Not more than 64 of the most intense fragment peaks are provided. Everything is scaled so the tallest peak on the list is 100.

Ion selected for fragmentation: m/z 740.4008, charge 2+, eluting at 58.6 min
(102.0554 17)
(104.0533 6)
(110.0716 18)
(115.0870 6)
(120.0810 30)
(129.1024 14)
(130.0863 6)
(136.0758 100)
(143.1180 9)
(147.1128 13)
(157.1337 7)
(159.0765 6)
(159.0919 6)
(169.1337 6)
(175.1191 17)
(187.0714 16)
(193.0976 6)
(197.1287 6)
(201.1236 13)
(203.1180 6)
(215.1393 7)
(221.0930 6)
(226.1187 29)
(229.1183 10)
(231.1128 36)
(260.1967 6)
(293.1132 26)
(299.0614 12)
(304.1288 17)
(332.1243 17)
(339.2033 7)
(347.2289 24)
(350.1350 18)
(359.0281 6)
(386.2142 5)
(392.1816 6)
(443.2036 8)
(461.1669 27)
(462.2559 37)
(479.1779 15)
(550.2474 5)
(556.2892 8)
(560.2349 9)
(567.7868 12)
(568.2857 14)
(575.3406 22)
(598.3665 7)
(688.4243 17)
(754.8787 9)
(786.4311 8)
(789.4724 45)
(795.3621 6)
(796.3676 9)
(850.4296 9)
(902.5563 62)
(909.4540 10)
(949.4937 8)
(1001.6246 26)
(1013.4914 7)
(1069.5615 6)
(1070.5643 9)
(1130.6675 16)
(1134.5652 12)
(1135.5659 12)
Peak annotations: 147.1128 -> y1, 260.1967 -> y2, 347.2289 -> y3, 462.2559 -> y4, 575.3406 -> y5, 688.4243 -> y6, 789.4724 -> y7, 902.5563 -> y8, 1001.6246 -> y9, 1130.6675 -> y10, 187.0714 -> b2, 350.1350 -> b3, 479.1779 -> b4, 129.1024 -> y1-H2O, 130.0863 -> y1-NH3, 332.1243 -> b3-H2O, 461.1669 -> b4-H2O, 560.2349 -> b5-H2O, 102.0554 -> a1, 159.0765 -> a2, 193.0976 -> int. GY-CO, 197.1287 -> int. LT-H2O, 201.1236 -> int. SL, 215.1393 -> int. LT, 221.0930 -> int. GY, 229.1183 -> int. EV, 293.1132 -> int. YE, 392.1816 -> int. YEV, 136.0758 -> imm Y
Ranking:
1) EGYEVLTLLN(deam)SLK (secure)
PTMs: deamidation on N10; Precursor mass error: +0.1 ppm; Bonds covered: 11 of 12; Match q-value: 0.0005; Precursor neutral mass: 1478.787 Da

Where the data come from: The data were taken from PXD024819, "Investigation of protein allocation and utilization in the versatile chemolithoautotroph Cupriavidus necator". The sample originates from Cupriavidus necator H16. Recorded for this sample: strain: H16 (DSM 428); genome: GCA_000009285.2; material: whole cells; setting: chemostat steady state; medium: minimal medium, ammonium limitation (fructose carbon source); dilution rate: 0.20 per hour. Digestion: trypsin. Setup: Q Exactive HF, HCD.